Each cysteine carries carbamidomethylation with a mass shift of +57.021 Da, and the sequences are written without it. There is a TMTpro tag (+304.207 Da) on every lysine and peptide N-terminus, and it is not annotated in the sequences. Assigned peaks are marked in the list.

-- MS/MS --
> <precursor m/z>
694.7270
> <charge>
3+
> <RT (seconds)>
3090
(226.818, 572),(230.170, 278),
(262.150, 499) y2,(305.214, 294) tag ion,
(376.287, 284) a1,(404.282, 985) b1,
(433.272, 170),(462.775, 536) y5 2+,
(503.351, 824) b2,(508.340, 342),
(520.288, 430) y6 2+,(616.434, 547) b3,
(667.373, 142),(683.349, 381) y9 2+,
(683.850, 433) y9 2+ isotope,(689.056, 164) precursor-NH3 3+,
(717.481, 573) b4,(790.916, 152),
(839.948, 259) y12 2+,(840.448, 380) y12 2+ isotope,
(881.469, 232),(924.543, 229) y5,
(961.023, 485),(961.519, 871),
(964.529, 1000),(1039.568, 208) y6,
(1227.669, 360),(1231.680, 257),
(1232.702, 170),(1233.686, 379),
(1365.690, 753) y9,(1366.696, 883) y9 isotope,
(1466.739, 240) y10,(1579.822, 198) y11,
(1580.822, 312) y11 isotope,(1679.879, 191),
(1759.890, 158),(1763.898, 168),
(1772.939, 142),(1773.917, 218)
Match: VVLTPNDDTKESR [0.99]
Modifications: only the fixed ones
Monoisotopic mass: 2081.1614 Da
Precursor error: -1.1 ppm
Explained intensity: 60%
Bonds covered: 7 of 12
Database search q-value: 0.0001
From protein: Large ribosomal subunit protein uL6 (rplF, Q6MJ27)
Protein positions: 51-63
Taxon: Bdellovibrio bacteriovorus
Order taken from the database: P5-D7, T9-E11, S12-R13

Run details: The sample originates from Bdellovibrio bacteriovorus HD100. enzyme=trypsin. The data come from Orbitrap Fusion Lumos.